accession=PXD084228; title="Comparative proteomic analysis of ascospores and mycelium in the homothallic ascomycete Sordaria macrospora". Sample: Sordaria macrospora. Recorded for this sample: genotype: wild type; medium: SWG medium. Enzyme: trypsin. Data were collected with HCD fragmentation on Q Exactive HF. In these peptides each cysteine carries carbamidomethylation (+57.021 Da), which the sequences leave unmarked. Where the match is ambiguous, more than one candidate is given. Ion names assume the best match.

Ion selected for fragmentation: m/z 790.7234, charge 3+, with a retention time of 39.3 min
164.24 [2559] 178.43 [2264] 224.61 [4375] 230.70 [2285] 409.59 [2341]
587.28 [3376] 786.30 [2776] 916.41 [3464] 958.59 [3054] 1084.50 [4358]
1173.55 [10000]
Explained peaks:
y(11) 1173.55
y(11)^2 587.28
b(8) 916.41
b(10) 1084.50
Peptide matches:
  AEEKTEEVPAIPETEVEAEAAK (toss-up, 60%)